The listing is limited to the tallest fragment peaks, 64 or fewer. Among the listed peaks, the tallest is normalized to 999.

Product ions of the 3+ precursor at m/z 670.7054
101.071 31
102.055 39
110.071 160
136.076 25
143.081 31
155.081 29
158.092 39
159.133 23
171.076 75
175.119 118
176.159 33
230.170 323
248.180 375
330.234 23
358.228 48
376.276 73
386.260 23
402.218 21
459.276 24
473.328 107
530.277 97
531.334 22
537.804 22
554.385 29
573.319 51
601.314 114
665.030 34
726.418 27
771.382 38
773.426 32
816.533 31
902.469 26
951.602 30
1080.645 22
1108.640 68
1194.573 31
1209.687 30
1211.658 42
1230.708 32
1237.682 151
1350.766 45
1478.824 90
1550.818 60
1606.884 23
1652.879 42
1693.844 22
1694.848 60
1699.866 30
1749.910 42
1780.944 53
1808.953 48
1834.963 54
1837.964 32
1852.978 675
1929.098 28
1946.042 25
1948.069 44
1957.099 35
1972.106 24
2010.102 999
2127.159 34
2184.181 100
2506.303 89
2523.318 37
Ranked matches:
  [+229.1629]-QTK[+229.1629]YEELQQTAGR (prob. 99%)
Modifications: a TMT 6/10/11-plex tag on the N-terminus and a TMT 6/10/11-plex tag on K3; Monoisotopic mass: 2009.0947 Da; Protein match: Keratin, type II cytoskeletal 5 (KRT5, P13647); Protein positions: 362-374; Protein's organism: Homo sapiens; Neutral mass: 2009.094 Da; Termini: one end was not made by the enzyme
Fragment ions: 101.071: Imm-Q, 102.055: Imm-E, 136.076: Imm-Y, 158.092: y1-NH3, 175.119: y1, 230.170: intact tag, 330.234: a1, 358.228: b1, 459.276: b2, 665.030: p-NH3^3+, 773.426: y7, 816.533: b3, 902.469: y8, 1080.645: a5, 1108.640: b5, 1194.573: y10, 1209.687: a6, 1237.682: b6, 1350.766: b7, 1478.824: b8, 1606.884: b9, 1652.879: y12, 2010.102: p

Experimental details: organism=Homo sapiens. For digestion, trypsin was used. Which instrument? Q Exactive HF-X. Charge deconvolution was applied to those fragments whose charge was readable.